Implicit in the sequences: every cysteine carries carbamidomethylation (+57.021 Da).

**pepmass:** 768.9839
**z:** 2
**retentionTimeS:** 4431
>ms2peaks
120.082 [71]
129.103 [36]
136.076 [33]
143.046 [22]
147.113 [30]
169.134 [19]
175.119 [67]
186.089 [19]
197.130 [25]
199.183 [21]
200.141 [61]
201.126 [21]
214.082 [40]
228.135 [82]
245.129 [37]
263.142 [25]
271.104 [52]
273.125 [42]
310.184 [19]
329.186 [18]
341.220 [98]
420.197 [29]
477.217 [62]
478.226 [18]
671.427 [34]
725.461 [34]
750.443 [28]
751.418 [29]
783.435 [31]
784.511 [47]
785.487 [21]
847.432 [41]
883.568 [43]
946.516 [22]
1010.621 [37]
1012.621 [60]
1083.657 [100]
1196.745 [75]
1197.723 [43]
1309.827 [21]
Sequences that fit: {"NLLLAEVINIIK(+27.99)R": 0.85}
Modified residues: formylation on K12; Precursor error: +8.7 ppm; Matched intensity: 42%; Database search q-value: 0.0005; Protein match: 4-aminobutyrate aminotransferase, mitochondrial (ABAT, P80404); Taxon: Homo sapiens
Explained peaks:
y1 175.119
y5 671.427
y6 784.511
y7 883.568
y8 1012.621
y9 1083.657
y10 1196.745
y11 1309.827
b2 228.135
b3 341.220
a2 200.141

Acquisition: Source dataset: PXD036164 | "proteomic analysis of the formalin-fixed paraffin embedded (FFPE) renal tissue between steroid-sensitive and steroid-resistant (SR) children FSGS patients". The sample was prepared from Homo sapiens. The sample: material: kidney biopsy, formalin-fixed paraffin-embedded; clinical group: focal segmental glomerulosclerosis (children). Cleaved with trypsin. The instrument was Q Exactive HF, and the fragmentation method was HCD.